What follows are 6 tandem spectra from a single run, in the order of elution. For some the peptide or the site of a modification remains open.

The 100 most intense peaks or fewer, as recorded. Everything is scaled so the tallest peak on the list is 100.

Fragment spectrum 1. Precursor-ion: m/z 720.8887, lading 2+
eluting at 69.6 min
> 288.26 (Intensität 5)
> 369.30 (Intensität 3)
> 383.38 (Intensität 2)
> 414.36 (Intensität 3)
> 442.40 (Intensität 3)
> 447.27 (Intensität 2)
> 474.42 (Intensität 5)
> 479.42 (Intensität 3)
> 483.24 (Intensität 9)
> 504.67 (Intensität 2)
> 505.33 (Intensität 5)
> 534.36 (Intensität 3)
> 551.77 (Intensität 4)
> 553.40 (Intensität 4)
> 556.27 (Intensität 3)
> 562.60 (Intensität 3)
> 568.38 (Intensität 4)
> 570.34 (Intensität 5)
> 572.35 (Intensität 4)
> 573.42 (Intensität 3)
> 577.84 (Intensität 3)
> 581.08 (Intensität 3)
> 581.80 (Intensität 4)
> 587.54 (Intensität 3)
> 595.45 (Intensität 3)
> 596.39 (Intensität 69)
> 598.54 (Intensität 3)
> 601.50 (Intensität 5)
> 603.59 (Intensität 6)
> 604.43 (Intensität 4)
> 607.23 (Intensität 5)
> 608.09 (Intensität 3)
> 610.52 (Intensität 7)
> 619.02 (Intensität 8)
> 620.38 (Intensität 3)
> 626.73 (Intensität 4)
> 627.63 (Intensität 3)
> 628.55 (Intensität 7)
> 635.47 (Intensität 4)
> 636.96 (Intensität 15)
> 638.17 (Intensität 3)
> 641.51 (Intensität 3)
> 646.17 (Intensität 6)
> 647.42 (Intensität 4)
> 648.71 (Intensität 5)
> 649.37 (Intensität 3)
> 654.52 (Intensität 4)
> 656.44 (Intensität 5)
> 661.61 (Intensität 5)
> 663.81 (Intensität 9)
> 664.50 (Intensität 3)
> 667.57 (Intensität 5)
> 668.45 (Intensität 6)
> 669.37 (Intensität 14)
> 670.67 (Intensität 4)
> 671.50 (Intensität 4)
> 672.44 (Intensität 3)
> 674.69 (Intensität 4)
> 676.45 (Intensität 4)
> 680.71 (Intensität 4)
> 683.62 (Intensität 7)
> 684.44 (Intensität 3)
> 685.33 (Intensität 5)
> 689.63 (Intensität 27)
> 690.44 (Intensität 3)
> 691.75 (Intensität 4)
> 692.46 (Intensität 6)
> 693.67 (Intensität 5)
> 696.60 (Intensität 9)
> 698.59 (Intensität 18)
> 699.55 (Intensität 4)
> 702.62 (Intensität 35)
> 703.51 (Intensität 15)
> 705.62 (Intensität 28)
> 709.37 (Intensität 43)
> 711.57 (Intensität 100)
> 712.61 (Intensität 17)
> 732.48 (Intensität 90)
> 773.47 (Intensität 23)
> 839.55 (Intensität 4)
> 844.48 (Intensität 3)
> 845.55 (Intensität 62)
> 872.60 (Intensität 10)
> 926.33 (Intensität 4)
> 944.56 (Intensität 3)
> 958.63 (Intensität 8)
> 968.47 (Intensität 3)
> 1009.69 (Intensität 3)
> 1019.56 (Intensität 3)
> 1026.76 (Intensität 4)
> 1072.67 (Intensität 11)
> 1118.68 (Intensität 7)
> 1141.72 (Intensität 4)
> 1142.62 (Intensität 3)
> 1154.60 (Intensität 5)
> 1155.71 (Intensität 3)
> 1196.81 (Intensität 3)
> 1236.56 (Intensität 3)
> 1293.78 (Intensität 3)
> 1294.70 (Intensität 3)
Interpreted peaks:
b4 369.30
y5 447.27
b5 483.24
y6 534.36
a6 568.38
b6 596.39
y7 635.47
y13²⁺ 636.96
b7-NH3 692.46
b7 709.37
precursor-H2O²⁺ 711.57
y8 732.48
y9 845.55
y10 958.63
y11 1072.67
b14 1294.70
Shortlist:
- [Delta:H(2)C(2)]-AAAENIIPTSTGAAK	90%

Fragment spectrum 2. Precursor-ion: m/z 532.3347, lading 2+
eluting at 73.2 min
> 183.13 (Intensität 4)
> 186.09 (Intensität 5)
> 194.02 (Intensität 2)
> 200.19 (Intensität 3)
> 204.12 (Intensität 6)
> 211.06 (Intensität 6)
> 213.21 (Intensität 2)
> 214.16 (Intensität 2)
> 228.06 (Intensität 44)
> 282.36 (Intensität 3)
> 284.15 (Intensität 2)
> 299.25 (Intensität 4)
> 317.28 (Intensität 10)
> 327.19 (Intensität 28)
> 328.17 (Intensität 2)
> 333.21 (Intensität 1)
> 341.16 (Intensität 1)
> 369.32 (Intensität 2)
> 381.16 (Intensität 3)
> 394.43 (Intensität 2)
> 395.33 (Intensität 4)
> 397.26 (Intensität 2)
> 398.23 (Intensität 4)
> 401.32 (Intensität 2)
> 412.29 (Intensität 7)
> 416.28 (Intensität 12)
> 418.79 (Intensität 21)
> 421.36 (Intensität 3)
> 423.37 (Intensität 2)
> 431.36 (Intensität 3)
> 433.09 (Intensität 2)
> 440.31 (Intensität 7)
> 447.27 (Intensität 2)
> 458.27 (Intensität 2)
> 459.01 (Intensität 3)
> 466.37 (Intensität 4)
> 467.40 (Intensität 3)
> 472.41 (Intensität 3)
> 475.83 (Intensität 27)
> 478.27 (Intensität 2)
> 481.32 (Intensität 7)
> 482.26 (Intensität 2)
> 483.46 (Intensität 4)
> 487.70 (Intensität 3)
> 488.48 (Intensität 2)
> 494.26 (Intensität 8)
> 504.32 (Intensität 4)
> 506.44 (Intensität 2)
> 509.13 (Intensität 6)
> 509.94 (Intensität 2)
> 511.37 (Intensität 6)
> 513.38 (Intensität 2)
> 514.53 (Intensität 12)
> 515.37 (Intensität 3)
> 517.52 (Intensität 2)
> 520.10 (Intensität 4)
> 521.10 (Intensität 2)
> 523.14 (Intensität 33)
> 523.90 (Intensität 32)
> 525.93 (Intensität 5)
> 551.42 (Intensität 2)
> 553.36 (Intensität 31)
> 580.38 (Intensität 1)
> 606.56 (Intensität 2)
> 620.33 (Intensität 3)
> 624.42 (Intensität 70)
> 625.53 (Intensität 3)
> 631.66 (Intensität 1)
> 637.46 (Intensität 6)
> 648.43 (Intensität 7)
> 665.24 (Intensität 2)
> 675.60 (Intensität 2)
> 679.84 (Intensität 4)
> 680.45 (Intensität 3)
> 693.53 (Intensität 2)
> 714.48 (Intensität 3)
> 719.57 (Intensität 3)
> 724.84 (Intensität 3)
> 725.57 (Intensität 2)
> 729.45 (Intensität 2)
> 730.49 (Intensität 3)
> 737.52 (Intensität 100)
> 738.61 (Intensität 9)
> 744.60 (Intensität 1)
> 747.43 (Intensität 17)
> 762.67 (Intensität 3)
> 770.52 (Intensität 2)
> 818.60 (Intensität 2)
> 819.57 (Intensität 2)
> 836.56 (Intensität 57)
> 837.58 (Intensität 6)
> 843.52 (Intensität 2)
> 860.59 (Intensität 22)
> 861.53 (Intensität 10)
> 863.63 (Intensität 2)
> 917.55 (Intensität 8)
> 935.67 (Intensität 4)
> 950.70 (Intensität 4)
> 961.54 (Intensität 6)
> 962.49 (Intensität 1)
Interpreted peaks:
y2-H2O 186.09
a2 200.19
y2 204.12
b2-NH3 211.06
b2 228.06
y3 317.28
b3 327.19
a4 412.29
y4 416.28
y8²⁺ 418.79
b4 440.31
y9²⁺ 475.83
b5-NH3 494.26
b5 511.37
precursor-H2O²⁺ 523.14
y5 553.36
y6 624.42
y6 isotope 625.53
b6 648.43
b7-NH3 730.49
y7 737.52
y7 isotope 738.61
b7 747.43
y8 836.56
y8 isotope 837.58
b8 860.59
b8 isotope 861.53
b9 917.55
Shortlist:
- LNVLAHVLGK	99%

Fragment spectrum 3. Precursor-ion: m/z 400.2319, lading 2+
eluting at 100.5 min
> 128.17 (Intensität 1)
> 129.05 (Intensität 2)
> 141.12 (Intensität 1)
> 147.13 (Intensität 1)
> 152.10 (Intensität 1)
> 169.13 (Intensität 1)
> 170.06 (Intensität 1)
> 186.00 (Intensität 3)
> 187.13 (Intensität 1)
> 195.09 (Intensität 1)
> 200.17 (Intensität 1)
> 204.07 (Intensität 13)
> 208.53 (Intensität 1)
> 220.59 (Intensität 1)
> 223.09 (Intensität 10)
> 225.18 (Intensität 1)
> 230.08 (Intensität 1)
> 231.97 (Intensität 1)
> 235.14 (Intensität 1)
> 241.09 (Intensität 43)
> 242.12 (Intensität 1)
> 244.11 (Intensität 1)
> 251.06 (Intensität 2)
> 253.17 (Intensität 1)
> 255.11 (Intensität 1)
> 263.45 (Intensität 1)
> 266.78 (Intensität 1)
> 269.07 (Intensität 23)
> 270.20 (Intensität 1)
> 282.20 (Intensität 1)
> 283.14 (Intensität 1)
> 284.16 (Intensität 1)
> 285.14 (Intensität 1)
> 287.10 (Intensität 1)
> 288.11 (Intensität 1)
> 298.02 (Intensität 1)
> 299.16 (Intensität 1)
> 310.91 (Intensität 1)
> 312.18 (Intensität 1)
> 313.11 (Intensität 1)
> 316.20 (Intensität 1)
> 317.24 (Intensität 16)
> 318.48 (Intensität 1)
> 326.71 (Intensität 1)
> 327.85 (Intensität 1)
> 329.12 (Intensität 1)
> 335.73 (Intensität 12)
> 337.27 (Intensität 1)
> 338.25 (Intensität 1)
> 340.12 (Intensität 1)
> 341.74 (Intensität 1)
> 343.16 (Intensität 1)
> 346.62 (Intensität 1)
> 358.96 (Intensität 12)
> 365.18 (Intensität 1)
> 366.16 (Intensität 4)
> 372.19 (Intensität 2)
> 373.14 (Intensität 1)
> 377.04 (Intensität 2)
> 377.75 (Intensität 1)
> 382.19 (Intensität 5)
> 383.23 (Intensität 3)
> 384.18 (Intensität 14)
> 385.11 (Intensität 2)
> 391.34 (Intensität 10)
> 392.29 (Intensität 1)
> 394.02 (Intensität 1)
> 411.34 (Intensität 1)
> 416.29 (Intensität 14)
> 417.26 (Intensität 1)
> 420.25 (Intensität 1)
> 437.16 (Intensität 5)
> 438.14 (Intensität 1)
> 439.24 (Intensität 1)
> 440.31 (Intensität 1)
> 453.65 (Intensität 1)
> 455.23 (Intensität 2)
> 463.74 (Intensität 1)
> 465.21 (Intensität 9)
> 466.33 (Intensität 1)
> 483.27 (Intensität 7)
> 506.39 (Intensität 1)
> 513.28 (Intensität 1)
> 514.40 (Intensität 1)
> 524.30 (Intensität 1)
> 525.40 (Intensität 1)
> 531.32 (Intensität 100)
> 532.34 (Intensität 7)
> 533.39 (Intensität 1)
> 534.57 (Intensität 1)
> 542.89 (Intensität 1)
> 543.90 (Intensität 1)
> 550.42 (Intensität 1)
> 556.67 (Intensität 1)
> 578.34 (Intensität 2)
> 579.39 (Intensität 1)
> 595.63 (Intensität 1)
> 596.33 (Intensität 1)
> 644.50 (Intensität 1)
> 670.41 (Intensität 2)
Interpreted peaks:
y1-H2O 129.05
y2 204.07
a2 241.09
b2-H2O 251.06
b2 269.07
y3 317.24
b3-H2O 366.16
b3 384.18
b3 isotope 385.11
precursor-H2O²⁺ 391.34
y4 416.29
y4 isotope 417.26
a4 455.23
b4-H2O 465.21
b4-H2O isotope 466.33
b4 483.27
y5 531.32
y5 isotope 532.34
b5-H2O 578.34
b5-H2O isotope 579.39
Shortlist:
- [Delta:H(2)C(2)]-ELDVLGK	60%

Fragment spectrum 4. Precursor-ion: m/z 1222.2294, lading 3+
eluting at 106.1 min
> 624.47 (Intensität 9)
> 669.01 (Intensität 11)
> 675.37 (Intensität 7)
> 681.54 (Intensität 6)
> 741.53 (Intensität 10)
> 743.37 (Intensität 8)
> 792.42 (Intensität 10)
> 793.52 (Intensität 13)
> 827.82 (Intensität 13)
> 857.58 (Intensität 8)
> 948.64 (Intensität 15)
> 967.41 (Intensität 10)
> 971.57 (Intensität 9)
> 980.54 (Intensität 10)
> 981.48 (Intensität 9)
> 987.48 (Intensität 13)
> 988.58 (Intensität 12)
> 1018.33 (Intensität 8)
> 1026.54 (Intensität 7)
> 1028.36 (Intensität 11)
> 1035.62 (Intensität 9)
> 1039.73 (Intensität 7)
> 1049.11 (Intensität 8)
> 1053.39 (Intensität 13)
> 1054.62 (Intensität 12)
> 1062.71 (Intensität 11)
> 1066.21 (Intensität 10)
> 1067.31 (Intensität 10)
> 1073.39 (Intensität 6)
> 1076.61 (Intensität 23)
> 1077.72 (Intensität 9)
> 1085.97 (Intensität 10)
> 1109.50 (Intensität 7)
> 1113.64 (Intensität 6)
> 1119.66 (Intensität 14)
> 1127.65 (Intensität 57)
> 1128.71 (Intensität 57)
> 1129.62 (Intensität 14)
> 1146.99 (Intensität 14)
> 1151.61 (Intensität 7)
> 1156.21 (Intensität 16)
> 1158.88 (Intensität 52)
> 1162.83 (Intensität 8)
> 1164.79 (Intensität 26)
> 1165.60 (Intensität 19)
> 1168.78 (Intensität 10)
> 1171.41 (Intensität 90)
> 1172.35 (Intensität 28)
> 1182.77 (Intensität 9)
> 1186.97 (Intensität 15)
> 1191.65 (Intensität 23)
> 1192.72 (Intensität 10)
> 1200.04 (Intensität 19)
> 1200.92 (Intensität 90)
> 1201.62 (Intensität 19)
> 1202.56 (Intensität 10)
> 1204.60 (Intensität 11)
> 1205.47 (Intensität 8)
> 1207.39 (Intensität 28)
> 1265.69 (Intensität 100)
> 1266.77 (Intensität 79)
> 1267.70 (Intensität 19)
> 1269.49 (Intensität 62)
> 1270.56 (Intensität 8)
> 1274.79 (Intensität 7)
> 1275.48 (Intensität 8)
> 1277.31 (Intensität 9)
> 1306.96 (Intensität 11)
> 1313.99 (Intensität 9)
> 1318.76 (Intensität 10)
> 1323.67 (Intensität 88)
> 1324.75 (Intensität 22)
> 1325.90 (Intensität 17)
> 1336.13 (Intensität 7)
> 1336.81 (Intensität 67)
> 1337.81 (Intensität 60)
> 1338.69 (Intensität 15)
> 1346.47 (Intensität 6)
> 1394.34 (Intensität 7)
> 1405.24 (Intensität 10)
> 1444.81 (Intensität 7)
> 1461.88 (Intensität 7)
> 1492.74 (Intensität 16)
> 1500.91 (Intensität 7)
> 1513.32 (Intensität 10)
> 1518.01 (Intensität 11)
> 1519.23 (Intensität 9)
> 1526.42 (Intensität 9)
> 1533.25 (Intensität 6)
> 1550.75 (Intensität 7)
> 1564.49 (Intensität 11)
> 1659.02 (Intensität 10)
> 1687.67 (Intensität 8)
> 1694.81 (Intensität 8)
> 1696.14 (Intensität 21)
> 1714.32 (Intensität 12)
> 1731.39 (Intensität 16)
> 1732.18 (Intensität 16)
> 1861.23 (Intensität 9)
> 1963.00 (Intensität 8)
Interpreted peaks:
b7 743.37
y9 967.41
b9 971.57
b20-H2O²⁺ 1049.11
b11-H2O 1109.50
b11 1127.65
y11-H2O 1151.61
b22²⁺ 1164.79
y22²⁺ 1171.41
b23²⁺ 1200.04
y24²⁺ 1269.49
b13 1323.67
b13 isotope 1324.75
y27²⁺ 1405.24
y28²⁺ 1461.88
b29-H2O²⁺ 1513.32
y29²⁺ 1526.42
y15 1550.75
y32²⁺ 1659.02
b32²⁺ 1696.14
b33²⁺ or y33-H2O²⁺ 1731.39
Shortlist:
- GQYHAGEIDGVPVPAYTDEDNVAPDSN[Deamidated]TETFVAGK	50%
- GQYHAGEIDGVPVPAYTDEDN[Deamidated]VAPDSNTETFVAGK	25%
The site of the modification is ambiguous.

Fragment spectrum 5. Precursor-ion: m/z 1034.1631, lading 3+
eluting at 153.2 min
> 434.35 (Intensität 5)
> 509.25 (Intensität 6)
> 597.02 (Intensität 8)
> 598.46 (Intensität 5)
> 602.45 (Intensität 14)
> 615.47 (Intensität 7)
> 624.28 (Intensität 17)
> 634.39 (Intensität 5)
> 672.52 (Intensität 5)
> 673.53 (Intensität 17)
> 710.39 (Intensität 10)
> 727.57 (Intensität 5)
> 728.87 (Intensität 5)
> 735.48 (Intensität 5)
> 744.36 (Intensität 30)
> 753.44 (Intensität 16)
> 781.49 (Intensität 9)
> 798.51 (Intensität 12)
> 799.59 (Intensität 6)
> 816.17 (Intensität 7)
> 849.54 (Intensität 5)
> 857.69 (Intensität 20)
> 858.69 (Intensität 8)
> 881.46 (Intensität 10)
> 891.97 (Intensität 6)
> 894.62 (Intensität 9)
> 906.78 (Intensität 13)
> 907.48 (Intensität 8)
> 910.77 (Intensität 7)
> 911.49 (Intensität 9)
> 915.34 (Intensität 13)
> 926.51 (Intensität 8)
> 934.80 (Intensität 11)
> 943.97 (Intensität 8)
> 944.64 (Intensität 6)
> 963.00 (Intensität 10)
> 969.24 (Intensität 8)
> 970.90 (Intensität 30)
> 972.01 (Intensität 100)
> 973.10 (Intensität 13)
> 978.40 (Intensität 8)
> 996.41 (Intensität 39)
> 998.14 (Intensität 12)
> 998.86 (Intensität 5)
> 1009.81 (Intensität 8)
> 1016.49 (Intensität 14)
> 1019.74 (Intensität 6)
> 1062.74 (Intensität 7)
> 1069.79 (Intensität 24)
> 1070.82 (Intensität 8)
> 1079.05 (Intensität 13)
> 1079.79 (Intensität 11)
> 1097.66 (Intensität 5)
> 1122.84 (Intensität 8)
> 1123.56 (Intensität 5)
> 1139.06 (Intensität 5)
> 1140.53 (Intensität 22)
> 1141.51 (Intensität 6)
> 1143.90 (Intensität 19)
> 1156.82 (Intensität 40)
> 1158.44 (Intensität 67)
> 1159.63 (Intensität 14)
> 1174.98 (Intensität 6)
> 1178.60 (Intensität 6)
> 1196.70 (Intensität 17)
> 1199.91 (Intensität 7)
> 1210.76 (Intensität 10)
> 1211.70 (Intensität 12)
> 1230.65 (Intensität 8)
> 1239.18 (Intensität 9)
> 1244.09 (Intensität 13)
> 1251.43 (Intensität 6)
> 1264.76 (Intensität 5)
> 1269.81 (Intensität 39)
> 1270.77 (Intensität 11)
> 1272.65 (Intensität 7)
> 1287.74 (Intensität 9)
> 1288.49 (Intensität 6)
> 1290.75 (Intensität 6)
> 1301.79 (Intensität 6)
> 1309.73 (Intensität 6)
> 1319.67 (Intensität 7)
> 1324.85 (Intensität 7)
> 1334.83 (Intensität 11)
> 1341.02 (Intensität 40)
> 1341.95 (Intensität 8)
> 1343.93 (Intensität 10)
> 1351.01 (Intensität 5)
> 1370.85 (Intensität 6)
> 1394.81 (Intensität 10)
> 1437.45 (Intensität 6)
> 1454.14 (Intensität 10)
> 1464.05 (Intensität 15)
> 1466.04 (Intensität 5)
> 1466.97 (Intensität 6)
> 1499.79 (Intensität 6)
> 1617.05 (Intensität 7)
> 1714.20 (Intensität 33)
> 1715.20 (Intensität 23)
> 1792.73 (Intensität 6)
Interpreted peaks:
y4 509.25
b6 615.47
y5 624.28
y12²⁺ 728.87
y6 753.44
y7 881.46
y15²⁺ 907.48
b9-H2O 926.51
b17-H2O²⁺ 943.97
y16-H2O²⁺ 963.00
y16²⁺ 972.01
y8-H2O 978.40
y8 996.41
y18²⁺ 1079.05
b11-H2O 1140.53
y19²⁺ 1143.90
b11 1158.44
b11 isotope 1159.63
y10-H2O 1178.60
y10 1196.70
b22²⁺ 1239.18
y21²⁺ 1244.09
b12 or b23-H2O²⁺ 1287.74
y11 1309.73
y23-H2O²⁺ 1334.83
y23²⁺ 1343.93
b26²⁺ 1464.05
Shortlist:
- GNQDSISLETIEPFLFLSIDQEN[Deamidated]GNYR	95%

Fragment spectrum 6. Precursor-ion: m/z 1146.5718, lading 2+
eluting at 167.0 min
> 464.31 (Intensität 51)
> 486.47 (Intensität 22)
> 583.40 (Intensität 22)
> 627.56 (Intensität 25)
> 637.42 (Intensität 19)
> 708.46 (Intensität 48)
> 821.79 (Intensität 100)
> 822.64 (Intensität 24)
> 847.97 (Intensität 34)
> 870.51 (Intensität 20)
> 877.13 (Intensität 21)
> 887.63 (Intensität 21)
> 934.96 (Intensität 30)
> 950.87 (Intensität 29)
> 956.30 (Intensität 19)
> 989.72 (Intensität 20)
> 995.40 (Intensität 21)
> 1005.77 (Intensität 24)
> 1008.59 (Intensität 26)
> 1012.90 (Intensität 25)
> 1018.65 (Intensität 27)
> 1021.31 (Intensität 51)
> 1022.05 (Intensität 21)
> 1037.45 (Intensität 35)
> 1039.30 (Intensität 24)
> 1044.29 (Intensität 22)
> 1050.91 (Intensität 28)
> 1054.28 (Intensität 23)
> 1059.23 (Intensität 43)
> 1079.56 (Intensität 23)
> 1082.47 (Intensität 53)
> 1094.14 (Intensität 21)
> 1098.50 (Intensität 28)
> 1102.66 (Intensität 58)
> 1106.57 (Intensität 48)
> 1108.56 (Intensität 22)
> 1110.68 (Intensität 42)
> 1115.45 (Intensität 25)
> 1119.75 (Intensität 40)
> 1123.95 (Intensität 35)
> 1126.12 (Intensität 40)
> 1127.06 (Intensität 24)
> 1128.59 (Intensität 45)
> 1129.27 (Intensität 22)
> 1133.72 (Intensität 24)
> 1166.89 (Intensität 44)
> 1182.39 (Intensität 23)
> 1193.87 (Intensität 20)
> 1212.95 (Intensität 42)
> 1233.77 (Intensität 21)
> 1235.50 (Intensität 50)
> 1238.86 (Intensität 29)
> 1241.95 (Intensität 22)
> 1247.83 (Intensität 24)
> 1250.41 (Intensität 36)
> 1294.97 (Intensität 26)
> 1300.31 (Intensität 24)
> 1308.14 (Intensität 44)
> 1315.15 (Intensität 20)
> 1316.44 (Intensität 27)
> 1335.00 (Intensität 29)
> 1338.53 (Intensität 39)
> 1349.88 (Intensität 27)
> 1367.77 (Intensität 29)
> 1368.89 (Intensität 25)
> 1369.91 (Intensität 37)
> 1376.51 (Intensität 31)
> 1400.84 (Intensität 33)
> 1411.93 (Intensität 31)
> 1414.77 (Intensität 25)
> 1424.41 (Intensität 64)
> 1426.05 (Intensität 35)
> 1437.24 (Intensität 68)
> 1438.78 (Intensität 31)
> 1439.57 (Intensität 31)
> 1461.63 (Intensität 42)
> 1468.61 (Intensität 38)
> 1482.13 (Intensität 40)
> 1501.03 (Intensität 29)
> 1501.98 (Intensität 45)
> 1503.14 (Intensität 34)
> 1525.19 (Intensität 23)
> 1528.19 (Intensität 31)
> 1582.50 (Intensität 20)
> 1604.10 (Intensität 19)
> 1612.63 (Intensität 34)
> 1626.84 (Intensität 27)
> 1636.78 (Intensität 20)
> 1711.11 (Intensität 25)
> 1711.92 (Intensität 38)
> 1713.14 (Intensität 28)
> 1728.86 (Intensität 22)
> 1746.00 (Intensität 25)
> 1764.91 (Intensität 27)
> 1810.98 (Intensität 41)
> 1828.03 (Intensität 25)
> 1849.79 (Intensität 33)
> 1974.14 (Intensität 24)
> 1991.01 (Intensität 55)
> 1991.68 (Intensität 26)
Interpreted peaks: no ion series assigned
Shortlist: no reliable match

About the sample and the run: The origin of the sample is Bacillus subtilis subsp. subtilis str. 168. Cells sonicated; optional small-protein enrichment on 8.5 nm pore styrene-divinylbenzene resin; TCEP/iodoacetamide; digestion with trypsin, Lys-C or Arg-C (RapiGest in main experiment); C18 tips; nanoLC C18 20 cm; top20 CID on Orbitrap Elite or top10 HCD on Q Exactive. Experimental condition: strain: 168 trp+; material: cells; extract: trypsin digest; method: LTQ Orbitrap Elite, CID. Peptides were produced with trypsin as the protease. Fragment ions were generated by CID. The fragment scans are low resolution (about ±0.5 m/z).